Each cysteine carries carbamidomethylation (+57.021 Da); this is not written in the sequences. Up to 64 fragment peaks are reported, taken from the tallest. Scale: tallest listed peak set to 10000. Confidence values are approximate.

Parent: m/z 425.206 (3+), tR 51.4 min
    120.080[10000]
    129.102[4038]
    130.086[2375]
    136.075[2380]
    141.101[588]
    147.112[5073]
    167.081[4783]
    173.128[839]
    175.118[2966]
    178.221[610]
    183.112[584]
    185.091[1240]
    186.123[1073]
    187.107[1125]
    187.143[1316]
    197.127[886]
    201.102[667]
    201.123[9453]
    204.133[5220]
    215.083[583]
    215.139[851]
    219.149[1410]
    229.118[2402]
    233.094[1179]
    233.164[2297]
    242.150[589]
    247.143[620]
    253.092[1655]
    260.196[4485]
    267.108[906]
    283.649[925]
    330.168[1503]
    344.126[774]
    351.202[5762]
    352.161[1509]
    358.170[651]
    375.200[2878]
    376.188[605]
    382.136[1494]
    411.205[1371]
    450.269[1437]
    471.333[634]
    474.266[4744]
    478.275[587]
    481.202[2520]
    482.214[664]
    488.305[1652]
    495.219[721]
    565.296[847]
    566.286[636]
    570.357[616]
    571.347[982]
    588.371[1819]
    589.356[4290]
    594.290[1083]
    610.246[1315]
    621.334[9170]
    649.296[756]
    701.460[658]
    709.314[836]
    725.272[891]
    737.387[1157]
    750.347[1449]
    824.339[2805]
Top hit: VDHELDDVFGK, very high, 99%
Modified residues: none | Chemical formula: C56H84N14O20 | Calculated monoisotopic mass: 1272.5986 Da | Backbone bonds with an ion: 8 of 10 | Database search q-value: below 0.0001 | Stretches of unproven order: V1-H3
Assigned peaks: 120.080 -> immonium F, 129.102 -> y1-H2O, 130.086 -> y1-NH3, 147.112 -> y1, 186.123 -> y2-H2O, 187.107 -> a2, 204.133 -> y2, 351.202 -> y3, 352.161 -> b3, 382.136 -> int DHE, 450.269 -> y4, 481.202 -> b4, 495.219 -> int DHEL, 565.296 -> y5, 594.290 -> b5, 709.314 -> b6, 824.339 -> b7

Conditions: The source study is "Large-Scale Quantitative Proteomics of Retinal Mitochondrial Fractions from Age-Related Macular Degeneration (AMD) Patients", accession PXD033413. This sample is of Homo sapiens origin. The sample: material: retinal pigment epithelium, organelle-enriched fraction; clinical group: early AMD (Minnesota Grading System stage 2). Protein cleavage by trypsin. Acquired on Orbitrap Fusion Lumos.